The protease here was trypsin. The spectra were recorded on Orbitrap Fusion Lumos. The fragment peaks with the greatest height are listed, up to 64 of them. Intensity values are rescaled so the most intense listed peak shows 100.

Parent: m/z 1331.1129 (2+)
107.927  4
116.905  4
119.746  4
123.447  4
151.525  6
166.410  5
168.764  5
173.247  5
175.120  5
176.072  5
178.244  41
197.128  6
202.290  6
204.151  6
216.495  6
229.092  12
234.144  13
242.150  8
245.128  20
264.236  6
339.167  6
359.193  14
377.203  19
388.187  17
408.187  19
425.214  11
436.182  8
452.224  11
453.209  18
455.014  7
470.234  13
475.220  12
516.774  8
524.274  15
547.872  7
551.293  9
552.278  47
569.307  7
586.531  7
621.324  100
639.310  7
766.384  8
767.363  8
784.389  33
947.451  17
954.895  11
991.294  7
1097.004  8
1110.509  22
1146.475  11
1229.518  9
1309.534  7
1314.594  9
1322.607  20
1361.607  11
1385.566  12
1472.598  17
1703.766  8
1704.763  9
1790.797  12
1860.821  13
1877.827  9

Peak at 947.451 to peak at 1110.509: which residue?
Here the gap is 163.058, a match for tyrosine (Y) with its residue mass of 163.063.

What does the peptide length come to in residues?
The peptide is 23 residues long.

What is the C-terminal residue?
Lysine, i.e. K.

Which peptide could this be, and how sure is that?
QLNNVSGASSLNDNHYYYPFE(me)SK, probability 0.90

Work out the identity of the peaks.
621.32 -> y5, 552.28 -> b5-NH3, 784.39 -> b8, 1110.51 -> y8, 1322.61 -> precursor-NH3^2, 245.13 -> internal PF, 377.20 -> y3, 453.21 -> b4-NH3, 388.19 -> internal PFE(me), 947.45 -> y7, 524.27 -> y4, 359.19 -> y3-H2O, 470.23 -> b4, 234.14 -> y2, 1860.82 -> b17-NH3, 475.22 -> internal PFE(me)S, 1790.80 -> y14, 229.09 -> internal NN, 452.22 -> b4-H2O, 1361.61 -> y10, 1704.76 -> y13 iso1, 551.29 -> b5-H2O, 1877.83 -> b17, 242.15 -> b2, 1703.77 -> y13, 767.36 -> b8-NH3, 766.38 -> b8-H2O, 639.31 -> b6-NH3, 569.31 -> b5, 339.17 -> b3-NH3

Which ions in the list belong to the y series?
y2, y3, y4, y5, y7, y8, y10, y13 and y14.

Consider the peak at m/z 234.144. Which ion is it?
Assignment for m/z 234.144: y2, i.e. the last 2 residues (SK), charge 1+.

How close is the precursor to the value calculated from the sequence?
Theory gives m/z 1331.1144; the error is then -1.2 ppm.